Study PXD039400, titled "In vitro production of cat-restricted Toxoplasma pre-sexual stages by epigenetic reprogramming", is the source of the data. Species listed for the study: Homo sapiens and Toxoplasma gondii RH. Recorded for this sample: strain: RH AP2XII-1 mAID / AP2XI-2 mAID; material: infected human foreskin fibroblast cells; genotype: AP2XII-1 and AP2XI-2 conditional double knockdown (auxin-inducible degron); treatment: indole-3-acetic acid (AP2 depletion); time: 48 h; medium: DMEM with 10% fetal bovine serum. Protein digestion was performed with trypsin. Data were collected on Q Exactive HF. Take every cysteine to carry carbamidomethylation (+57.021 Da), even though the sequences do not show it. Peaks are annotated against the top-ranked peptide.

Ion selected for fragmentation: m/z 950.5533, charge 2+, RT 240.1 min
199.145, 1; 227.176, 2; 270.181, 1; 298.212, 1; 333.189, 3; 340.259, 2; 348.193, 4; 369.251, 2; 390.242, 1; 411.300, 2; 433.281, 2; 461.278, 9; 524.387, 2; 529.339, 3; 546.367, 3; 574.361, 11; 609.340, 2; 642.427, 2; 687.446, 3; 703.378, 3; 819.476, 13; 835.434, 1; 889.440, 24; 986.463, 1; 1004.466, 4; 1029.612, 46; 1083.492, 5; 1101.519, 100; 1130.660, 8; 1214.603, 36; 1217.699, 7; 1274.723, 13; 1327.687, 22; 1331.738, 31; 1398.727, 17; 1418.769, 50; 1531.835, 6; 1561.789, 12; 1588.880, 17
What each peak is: y5 (609.340) | y7 (819.476) | y9 (1029.612) | y10 (1130.660) | y11 (1217.699) | y12 (1274.723) | y13 (1331.738) | y14 (1418.769) | y16 (1588.880) | b2 (199.145) | b4 (369.251) | VIG internal (270.181)
Likeliest peptide: VVIGLSGGSTPLPIYSALR
Chance of being right: 99%
Not ruled out: none
Molecular formula: C87H146N22O25
Theoretical neutral mass: 1899.0829 Da
Explained intensity: 41%
Bonds covered: 11 of 18
Measured neutral mass: 1899.092 Da